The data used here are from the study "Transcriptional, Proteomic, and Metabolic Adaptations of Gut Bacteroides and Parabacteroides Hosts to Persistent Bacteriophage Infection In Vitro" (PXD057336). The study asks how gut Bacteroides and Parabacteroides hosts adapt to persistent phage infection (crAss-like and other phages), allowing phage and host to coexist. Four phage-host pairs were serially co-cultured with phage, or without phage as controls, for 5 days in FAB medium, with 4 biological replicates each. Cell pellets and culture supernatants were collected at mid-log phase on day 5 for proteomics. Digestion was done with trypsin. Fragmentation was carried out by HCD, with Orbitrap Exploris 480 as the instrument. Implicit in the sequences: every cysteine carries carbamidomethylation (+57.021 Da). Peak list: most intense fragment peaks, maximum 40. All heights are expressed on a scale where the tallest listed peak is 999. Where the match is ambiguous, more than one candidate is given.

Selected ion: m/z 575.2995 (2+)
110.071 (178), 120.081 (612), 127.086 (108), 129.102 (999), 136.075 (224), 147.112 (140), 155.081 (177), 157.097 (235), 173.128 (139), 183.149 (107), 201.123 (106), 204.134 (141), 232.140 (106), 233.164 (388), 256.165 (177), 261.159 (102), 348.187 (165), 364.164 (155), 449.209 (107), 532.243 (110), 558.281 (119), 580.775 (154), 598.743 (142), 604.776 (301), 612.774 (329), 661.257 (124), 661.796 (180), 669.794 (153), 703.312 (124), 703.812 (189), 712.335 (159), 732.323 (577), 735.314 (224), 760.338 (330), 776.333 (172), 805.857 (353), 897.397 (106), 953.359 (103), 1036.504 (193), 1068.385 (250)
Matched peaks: 147.112 is y1 +K; 204.134 is y2 +G; 1036.504 is y9; 201.123 is b2 +IS; 129.102 is y1-H2O; 173.128 is a2; 120.081 is immonium F
Best hit: ISENNFIQGK, 90%
PTMs: none
Calculated mass: 1148.5826 Da
Share of listed intensity explained: 27%
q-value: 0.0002
Apparently also in the isolation window: GVVM[+15.9949]NPVDHPMGGGEGR, charge 3, m/z 575.60; its peaks: 157.097 is b2; 232.140 is y2; 256.165 is b3; 532.243 is y6; 760.338 is y8; 897.397 is y9